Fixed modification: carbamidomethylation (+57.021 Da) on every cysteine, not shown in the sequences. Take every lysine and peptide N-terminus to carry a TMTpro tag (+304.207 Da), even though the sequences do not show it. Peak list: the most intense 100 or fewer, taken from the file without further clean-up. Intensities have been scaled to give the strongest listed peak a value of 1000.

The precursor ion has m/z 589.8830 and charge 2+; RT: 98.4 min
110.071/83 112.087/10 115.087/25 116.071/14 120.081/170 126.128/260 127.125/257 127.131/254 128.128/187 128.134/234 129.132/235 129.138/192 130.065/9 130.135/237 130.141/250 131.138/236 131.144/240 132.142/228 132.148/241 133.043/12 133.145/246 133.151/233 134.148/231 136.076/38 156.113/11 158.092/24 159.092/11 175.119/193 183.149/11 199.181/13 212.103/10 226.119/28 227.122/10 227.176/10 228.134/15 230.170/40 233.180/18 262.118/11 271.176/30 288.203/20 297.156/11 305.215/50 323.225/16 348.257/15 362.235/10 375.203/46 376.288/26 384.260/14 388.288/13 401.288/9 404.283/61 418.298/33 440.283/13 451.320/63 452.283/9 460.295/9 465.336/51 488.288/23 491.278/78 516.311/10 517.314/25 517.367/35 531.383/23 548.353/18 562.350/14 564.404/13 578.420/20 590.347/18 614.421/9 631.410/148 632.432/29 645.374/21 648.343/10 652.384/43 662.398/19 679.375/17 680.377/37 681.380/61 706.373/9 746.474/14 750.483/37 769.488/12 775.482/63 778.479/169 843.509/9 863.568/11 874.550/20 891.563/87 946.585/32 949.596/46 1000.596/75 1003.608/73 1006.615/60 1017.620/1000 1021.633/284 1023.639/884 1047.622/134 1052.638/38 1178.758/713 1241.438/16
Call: VLNFLIR - tentative, 50%; alternatively VLNFLLR - tentative, 50%
Leucine and isoleucine cannot be told apart here.
Measured neutral mass: 1177.751 Da
Peak annotations (best match):
175.119  y1
288.203  y2
401.288  y3
548.353  y4
662.398  y5
775.482  y6
404.283  b1
517.367  b2
631.410  b3
778.479  b4
891.563  b5
158.092  y1-NH3
271.176  y2-NH3
384.260  y3-NH3
645.374  y5-NH3
376.288  a1
750.483  a4
863.568  a5
1178.758  parent
112.087  R-NH3 immonium
120.081  F immonium
305.215  tag ion
126.128  reporter ion
127.125  reporter ion
127.131  reporter ion
128.128  reporter ion
128.134  reporter ion
129.132  reporter ion
129.138  reporter ion
130.135  reporter ion
130.141  reporter ion
131.138  reporter ion
131.144  reporter ion
132.142  reporter ion
132.148  reporter ion
133.145  reporter ion
133.151  reporter ion
134.148  reporter ion

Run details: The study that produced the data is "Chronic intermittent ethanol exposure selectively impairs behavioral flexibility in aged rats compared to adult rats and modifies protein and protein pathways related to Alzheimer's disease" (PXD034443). Species of origin: Rattus norvegicus. Digestion of the proteins employed trypsin. Tandem mass spectra were obtained on Q Exactive HF.